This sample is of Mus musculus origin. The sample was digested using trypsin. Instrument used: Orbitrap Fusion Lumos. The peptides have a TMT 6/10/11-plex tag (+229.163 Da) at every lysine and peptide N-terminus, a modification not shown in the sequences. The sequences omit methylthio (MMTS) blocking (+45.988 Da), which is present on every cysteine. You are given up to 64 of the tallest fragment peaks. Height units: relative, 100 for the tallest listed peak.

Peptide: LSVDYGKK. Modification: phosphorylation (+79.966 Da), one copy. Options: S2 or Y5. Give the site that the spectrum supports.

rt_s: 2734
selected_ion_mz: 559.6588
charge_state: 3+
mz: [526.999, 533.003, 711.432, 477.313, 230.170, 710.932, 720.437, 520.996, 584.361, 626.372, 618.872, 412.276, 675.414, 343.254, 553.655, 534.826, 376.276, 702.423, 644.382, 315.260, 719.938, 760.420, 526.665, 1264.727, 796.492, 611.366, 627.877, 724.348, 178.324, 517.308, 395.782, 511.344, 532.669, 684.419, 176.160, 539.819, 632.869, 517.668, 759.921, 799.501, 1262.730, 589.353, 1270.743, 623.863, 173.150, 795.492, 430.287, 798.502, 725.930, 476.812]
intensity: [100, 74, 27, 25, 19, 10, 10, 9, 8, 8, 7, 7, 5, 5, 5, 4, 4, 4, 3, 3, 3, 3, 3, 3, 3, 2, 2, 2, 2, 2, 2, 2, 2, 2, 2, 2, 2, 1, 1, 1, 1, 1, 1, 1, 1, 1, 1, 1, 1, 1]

So it is S2: LS[+79.9663]VDYGKK. Fits S2, not Y5: y4^2 at 477.313, y5^2 at 534.826 and y6^2 at 584.361.

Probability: 99%
Fragment matches: 230.170 -> intact tag, 315.260 -> a1, 343.254 -> b1, 376.276 -> y1, 395.782 -> y3^2, 412.276 -> b2-98, 477.313 -> y4^2, 511.344 -> b3-98, 526.999 -> precursor-98^3, 534.826 -> y5^2, 553.655 -> precursor-18^3, 584.361 -> y6^2, 618.872 -> y7-98^2, 626.372 -> b4-98, 724.348 -> b4